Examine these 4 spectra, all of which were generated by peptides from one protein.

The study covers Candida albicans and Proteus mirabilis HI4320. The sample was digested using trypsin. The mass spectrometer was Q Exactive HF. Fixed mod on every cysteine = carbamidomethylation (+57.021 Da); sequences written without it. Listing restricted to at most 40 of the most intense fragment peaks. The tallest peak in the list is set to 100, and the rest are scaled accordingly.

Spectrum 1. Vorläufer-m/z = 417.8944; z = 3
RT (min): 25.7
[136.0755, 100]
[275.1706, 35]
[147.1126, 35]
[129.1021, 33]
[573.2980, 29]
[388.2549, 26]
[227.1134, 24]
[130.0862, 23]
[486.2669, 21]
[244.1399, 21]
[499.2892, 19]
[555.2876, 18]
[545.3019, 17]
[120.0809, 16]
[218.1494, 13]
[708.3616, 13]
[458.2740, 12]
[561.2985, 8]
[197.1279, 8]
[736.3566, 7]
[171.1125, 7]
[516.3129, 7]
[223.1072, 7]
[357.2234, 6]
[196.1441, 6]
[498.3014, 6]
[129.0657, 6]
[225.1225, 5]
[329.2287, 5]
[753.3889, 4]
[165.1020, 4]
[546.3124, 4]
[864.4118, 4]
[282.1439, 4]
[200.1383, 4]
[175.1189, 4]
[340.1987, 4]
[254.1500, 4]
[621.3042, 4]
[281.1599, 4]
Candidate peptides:
#1 SRLESYQLGAK, probability 0.99
Interpreted peaks:
[136.0755, 100] "imm. Y"
[275.1706, 35] "y3"
[147.1126, 35] "y1"
[129.1021, 33] "y1-H2O"
[573.2980, 29] "b5"
[388.2549, 26] "y4"
[227.1134, 24] "b2-NH3"
[130.0862, 23] "y1-NH3"
[486.2669, 21] "b4"
[244.1399, 21] "b2"
[499.2892, 19] "y5-NH3"
[555.2876, 18] "b5-H2O"
[545.3019, 17] "a5"
[120.0809, 16] "?"
[218.1494, 13] "y2"
[708.3616, 13] "a6"
[458.2740, 12] "a4"
[561.2985, 8] "?"
[197.1279, 8] "?"
[736.3566, 7] "b6"
[171.1125, 7] "int. LG"
[516.3129, 7] "y5"
[223.1072, 7] "?"
[357.2234, 6] "b3"
[196.1441, 6] "?"
[498.3014, 6] "?"
[129.0657, 6] "int. GA"
[225.1225, 5] "?"
[329.2287, 5] "a3"
[753.3889, 4] "?"
[165.1020, 4] "?"
[546.3124, 4] "?"
[864.4118, 4] "b7"
[282.1439, 4] "?"
[200.1383, 4] "y2-H2O"
[175.1189, 4] "?"
[340.1987, 4] "?"
[254.1500, 4] "?"
[621.3042, 4] "?"
[281.1599, 4] "?"

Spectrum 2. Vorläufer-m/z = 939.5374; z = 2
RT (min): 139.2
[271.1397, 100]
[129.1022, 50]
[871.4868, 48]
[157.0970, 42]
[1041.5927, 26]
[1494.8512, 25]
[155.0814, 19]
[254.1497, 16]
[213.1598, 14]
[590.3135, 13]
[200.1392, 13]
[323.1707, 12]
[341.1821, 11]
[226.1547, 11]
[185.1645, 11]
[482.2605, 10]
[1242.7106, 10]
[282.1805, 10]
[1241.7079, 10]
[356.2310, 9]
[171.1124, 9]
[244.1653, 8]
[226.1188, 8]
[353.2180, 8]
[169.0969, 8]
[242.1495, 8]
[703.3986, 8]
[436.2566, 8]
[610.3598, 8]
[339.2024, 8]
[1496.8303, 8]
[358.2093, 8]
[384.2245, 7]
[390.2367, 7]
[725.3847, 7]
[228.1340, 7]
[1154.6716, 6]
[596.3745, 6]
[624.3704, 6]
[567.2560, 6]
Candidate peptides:
#1 GVNLPGVSIGLPALAEKDK, probability 0.99
Interpreted peaks:
[271.1397, 100] "b3"
[129.1022, 50] "a2"
[871.4868, 48] "y8"
[157.0970, 42] "b2"
[1041.5927, 26] "y10"
[1494.8512, 25] "y15"
[155.0814, 19] "int. PG"
[254.1497, 16] "int. PGV"
[213.1598, 14] "?"
[590.3135, 13] "y5"
[200.1392, 13] "int. NL-CO"
[323.1707, 12] "?"
[341.1821, 11] "int. PGVS"
[226.1547, 11] "?"
[185.1645, 11] "?"
[482.2605, 10] "int. PALAE"
[1242.7106, 10] "y12 13C"
[282.1805, 10] "int. LPA"
[1241.7079, 10] "y12"
[356.2310, 9] "a4"
[171.1124, 9] "int. IG"
[244.1653, 8] "?"
[226.1188, 8] "?"
[353.2180, 8] "int. PALA"
[169.0969, 8] "int. PA"
[242.1495, 8] "?"
[703.3986, 8] "y6"
[436.2566, 8] "?"
[610.3598, 8] "int. PALAEK"
[339.2024, 8] "int. GLPA"
[1496.8303, 8] "?"
[358.2093, 8] "?"
[384.2245, 7] "b4"
[390.2367, 7] "y3"
[725.3847, 7] "?"
[228.1340, 7] "int. NL"
[1154.6716, 6] "y11"
[596.3745, 6] "?"
[624.3704, 6] "?"
[567.2560, 6] "?"

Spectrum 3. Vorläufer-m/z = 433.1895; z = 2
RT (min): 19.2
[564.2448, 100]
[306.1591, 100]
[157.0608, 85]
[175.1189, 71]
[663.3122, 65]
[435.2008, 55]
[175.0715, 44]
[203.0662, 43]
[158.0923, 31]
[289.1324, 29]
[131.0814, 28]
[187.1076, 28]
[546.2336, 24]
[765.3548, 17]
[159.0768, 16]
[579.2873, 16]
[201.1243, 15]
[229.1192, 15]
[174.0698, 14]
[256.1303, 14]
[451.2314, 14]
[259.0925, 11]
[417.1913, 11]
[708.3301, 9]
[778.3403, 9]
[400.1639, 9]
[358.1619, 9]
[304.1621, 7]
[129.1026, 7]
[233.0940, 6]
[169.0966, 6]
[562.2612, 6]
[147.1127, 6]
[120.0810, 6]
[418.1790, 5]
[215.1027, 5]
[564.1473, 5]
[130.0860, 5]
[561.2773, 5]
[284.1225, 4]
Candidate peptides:
#1 SDVEEMR, probability 0.99
Interpreted peaks:
[564.2448, 100] "y4"
[306.1591, 100] "y2"
[157.0608, 85] "?"
[175.1189, 71] "y1"
[663.3122, 65] "y5"
[435.2008, 55] "y3"
[175.0715, 44] "a2"
[203.0662, 43] "b2"
[158.0923, 31] "y1-NH3"
[289.1324, 29] "y2-NH3"
[131.0814, 28] "?"
[187.1076, 28] "int. DV-CO"
[546.2336, 24] "y4-H2O"
[765.3548, 17] "?"
[159.0768, 16] "?"
[579.2873, 16] "?"
[201.1243, 15] "int. VE-CO"
[229.1192, 15] "int. VE"
[174.0698, 14] "?"
[256.1303, 14] "?"
[451.2314, 14] "?"
[259.0925, 11] "int. EE"
[417.1913, 11] "y3-H2O"
[708.3301, 9] "?"
[778.3403, 9] "y6"
[400.1639, 9] "?"
[358.1619, 9] "int. VEE"
[304.1621, 7] "?"
[129.1026, 7] "?"
[233.0940, 6] "?"
[169.0966, 6] "?"
[562.2612, 6] "?"
[147.1127, 6] "?"
[120.0810, 6] "?"
[418.1790, 5] "y3-NH3"
[215.1027, 5] "int. DV"
[564.1473, 5] "?"
[130.0860, 5] "?"
[561.2773, 5] "?"
[284.1225, 4] "b3-H2O"

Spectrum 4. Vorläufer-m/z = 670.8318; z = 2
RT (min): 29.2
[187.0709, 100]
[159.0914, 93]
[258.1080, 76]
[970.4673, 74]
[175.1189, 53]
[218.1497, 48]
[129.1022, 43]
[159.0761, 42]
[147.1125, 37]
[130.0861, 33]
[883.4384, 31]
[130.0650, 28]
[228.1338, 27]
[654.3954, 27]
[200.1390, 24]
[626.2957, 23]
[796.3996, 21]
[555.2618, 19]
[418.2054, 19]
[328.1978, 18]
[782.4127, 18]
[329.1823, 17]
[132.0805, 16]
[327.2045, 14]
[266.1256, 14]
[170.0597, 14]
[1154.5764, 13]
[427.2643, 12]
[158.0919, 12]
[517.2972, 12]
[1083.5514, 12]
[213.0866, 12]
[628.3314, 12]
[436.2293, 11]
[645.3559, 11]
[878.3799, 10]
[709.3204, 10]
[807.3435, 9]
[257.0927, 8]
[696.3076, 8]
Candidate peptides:
#1 DAALSSGLAHAGDR, probability 0.99
Interpreted peaks:
[187.0709, 100] "b2"
[159.0914, 93] "?"
[258.1080, 76] "b3"
[970.4673, 74] "y10"
[175.1189, 53] "y1"
[218.1497, 48] "?"
[129.1022, 43] "?"
[159.0761, 42] "a2"
[147.1125, 37] "?"
[130.0861, 33] "?"
[883.4384, 31] "y9"
[130.0650, 28] "?"
[228.1338, 27] "?"
[654.3954, 27] "?"
[200.1390, 24] "?"
[626.2957, 23] "y6"
[796.3996, 21] "y8"
[555.2618, 19] "y5"
[418.2054, 19] "y4"
[328.1978, 18] "?"
[782.4127, 18] "?"
[329.1823, 17] "int. SGLA"
[132.0805, 16] "?"
[327.2045, 14] "?"
[266.1256, 14] "int. HAG"
[170.0597, 14] "?"
[1154.5764, 13] "y12"
[427.2643, 12] "?"
[158.0919, 12] "y1-NH3"
[517.2972, 12] "?"
[1083.5514, 12] "y11"
[213.0866, 12] "?"
[628.3314, 12] "?"
[436.2293, 11] "?"
[645.3559, 11] "?"
[878.3799, 10] "?"
[709.3204, 10] "?"
[807.3435, 9] "?"
[257.0927, 8] "?"
[696.3076, 8] "?"

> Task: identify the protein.
Pyruvate kinase (pykF, B4EWN5, Proteus mirabilis).

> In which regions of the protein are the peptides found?
GVNLPGVSIGLPALAEKDK (157-175), SDVEEMR (198-204), SRLESYQLGAK (341-351), DAALSSGLAHAGDR (435-448).

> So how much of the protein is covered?
The peptides cover 51 of the 470 residues, i.e. 11%.